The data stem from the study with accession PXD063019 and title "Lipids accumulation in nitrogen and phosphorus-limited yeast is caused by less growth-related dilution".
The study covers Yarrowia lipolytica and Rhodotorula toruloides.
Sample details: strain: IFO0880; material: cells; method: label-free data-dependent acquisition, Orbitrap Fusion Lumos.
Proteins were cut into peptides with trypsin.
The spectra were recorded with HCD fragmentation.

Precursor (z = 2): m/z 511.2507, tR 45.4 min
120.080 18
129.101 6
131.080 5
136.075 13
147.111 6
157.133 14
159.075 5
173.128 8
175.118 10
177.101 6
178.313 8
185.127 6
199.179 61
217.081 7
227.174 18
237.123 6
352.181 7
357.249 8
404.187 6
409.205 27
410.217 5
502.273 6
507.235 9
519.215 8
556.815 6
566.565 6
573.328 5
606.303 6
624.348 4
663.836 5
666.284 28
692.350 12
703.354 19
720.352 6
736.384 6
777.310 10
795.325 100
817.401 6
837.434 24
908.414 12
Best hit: LIEFDNDR, 0.98
Elemental formula: C44H68N12O16
Calculated mass: 1020.4876 Da
Share of listed intensity explained: 51%
Neutral mass: 1020.487 Da
Order taken from the database: N6-D7
What each peak is:
* 120.080 = imm F
* 175.118 = y(1)
* 199.179 = a(2)
* 227.174 = b(2)
* 404.187 = y(3)
* 519.215 = y(4)
* 666.284 = y(5)
* 777.310 = y(6)-H2O
* 795.325 = y(6)
* 908.414 = y(7)